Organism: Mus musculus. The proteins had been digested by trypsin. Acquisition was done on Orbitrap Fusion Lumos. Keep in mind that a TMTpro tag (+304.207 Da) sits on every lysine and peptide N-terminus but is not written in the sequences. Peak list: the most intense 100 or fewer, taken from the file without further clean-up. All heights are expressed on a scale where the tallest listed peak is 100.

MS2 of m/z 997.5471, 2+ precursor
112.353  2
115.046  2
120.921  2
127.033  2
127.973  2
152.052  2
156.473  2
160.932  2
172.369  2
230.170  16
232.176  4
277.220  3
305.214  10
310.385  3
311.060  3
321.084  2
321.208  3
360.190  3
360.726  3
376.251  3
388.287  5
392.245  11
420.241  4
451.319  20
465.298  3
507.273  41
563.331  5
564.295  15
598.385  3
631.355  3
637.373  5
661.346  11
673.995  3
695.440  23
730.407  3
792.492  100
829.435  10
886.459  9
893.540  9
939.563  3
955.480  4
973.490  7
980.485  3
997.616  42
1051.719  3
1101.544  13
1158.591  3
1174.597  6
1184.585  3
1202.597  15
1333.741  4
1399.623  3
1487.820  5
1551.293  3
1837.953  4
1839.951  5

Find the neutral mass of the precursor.
In daltons, 1993.080, from (m/z − 1.00728) × 2.

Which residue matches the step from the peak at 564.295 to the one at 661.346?
Delta = 97.051; match: proline (P) (residue mass 97.053).

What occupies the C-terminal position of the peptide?
It is lysine (K).

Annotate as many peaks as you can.
y1 +K = 451.319; y2 +F = 598.385; y3 +P = 695.440; y4 +P = 792.492; y5 +T = 893.540; y10 = 1333.741; y12 +GP = 1487.820; b1 +S = 392.245; b2 +D = 507.273; b3 +G = 564.295; b4 +P = 661.346; b6 +PA = 829.435; b7 +G = 886.459; b8 +S = 973.490; b9 +Q = 1101.544; b10 +T = 1202.597; b8-H2O = 955.480; b10-H2O = 1184.585; a10 = 1174.597; tag ion = 305.214

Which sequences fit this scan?
  SDGPPAGSQTPPFK, firm, 99%

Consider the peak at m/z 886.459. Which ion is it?
Assignment for m/z 886.459: b7, i.e. the first 7 residues (SDGPPAG), charge 1+.

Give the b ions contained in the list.
b1, b2, b3, b4, b6, b7, b8, b9 and b10.

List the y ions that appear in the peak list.
y1, y2, y3, y4, y5, y10 and y12.